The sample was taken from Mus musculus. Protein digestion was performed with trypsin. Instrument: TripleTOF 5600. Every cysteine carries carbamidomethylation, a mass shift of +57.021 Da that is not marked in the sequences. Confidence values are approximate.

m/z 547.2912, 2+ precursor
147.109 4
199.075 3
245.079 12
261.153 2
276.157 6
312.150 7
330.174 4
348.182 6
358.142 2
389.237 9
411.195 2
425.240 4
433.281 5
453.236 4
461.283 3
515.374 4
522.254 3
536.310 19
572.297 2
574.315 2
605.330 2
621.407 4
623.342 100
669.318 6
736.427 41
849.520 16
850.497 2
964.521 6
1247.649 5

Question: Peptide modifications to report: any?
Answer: No modification to report.

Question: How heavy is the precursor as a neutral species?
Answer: Multiplying (m/z − 1.00728) by 2 gives a neutral mass of 1092.568 Da.

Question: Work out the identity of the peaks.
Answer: 276.16 (y2), 389.24 (y3), 536.31 (y4), 623.34 (y5), 736.43 (y6), 849.52 (y7), 245.08 (b2), 605.33 (y5-H2O), 453.24 (b4-H2O)

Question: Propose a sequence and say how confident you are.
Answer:
  EDILSFLEK (prob. 0.99)

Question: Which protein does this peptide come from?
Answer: Lipoamide acyltransferase component of branched-chain alpha-keto acid dehydrogenase complex, mitochondrial (Dbt, P53395), residues 203 to 211.

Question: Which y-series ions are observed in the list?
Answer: y2, y3, y4, y5, y6 and y7.